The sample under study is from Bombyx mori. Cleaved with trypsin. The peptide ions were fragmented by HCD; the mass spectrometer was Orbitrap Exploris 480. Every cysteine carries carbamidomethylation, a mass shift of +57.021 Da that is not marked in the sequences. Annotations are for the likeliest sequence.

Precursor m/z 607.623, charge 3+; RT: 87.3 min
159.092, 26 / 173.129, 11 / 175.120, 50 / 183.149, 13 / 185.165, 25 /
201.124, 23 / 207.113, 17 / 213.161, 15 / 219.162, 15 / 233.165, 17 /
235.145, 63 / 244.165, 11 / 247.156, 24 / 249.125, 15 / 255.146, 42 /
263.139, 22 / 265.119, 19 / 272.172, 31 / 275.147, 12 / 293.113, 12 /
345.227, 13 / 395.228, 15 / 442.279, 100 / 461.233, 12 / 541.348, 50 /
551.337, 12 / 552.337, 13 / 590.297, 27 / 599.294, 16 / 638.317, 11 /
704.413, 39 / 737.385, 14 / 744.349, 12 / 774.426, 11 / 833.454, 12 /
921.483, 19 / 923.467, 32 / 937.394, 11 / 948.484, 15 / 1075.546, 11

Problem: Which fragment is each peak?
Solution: 442.279 is y4 | 235.145 is a2 | 541.348 is y5 | 175.120 is y1 | 255.146 is y2-NH3 | 704.413 is y6 | 272.172 is y2 | 201.124 is int VT | 263.139 is b2 | 265.119 is int EY-CO | 249.125 is int TF | 948.484 is y8 | 833.454 is y7 | 293.113 is int EY | 173.129 is int VT-CO

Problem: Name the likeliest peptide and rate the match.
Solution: YVTTFNM[Oxidation]DEYVGLPR
Confidence: high, 99%
Could also be: none in contention